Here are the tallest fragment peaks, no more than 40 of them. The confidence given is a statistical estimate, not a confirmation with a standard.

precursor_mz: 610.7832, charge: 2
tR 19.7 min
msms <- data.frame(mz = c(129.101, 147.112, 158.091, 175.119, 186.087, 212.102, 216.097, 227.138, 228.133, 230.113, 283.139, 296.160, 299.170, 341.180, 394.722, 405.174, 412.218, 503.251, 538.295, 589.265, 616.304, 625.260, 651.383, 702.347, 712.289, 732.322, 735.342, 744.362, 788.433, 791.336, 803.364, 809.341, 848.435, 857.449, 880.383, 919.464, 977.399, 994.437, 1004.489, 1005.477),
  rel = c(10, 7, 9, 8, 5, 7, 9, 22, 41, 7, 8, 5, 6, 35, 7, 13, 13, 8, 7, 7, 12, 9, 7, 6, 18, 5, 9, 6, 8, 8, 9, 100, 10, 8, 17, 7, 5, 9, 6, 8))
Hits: {"[+42.0106]-ALNAPSGSC[+57.0215]SSK": "99%"}
Modifications: acetylation on the N-terminus and carbamidomethylation on C9
Elemental formula: C48H81N15O20S
Share of listed intensity explained: 65%
Backbone bonds with an ion: 6 of 11
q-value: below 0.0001
Protein match: COP9 signalosome complex subunit 6 (csn-6, Q95PZ0)
Location: 2-13
Order taken from the database: A1-L2, G7-S11
Peak assignments:
y1	147.112
y6	625.260
y7	712.289
y8	809.341
y8^2+	405.174
y9	880.383
b2	227.138
b3	341.180
b4	412.218
y1-H2O	129.101
y8-H2O	791.336
y10-NH3	977.399
NA-CO internal	158.091
NA internal	186.087
LN internal	228.133
NAP internal	283.139
LNA internal	299.170

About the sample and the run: Sample: Caenorhabditis elegans. Immunoprecipitation-mass spectrometry was used to identify protein components of PGL granules in heat-stressed Caenorhabditis elegans embryos. GFP::PGL-3 was pulled down with GFP-Trap beads from extracts of embryos grown at 26 °C and compared with a GFP-only control pull-down. Recorded for this sample: material: embryos; treatment: heat stress (26 °C); extract: GFP-Trap immunoprecipitation. Digestion: trypsin. Run on Orbitrap Exploris 480, fragmented with HCD.